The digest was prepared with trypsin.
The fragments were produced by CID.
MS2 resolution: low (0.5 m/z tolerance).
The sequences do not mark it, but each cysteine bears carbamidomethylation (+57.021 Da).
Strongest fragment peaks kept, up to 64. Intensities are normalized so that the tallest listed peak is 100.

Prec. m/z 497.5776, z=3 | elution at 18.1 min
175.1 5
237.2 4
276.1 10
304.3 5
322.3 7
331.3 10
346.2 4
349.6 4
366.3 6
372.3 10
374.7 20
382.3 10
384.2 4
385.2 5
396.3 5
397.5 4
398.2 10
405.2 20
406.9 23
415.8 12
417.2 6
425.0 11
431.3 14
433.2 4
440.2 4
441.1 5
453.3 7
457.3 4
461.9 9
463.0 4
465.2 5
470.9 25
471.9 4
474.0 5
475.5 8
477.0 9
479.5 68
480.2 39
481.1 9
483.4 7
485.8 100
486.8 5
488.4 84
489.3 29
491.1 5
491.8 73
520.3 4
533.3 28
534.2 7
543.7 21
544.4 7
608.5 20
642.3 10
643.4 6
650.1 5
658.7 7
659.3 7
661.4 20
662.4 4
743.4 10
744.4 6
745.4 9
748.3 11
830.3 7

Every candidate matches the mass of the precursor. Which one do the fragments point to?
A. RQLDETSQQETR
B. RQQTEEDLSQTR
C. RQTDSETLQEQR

Choice A, RQLDETSQQETR.

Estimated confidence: 0.99
Ion assignments:
- parent-H2O^3+, 491.8
- b8^2+, 479.5
- y4, 533.3
- b8-H2O^2+, 470.9
- b7-H2O^2+, 406.9
- b9^2+, 543.7
- y6^2+, 374.7
- y3, 405.2
- b10^2+, 608.5
- y5, 661.4
- b7^2+, 415.8
- y6, 748.3
- b3, 398.2
- y2, 276.1
- y5^2+, 331.3
- b6^2+, 372.3
- b6, 743.4
- b5, 642.3
- y4 iso1, 534.2
- b7, 830.3
- b6 iso1, 744.4
- y1, 175.1
- y5 iso1, 662.4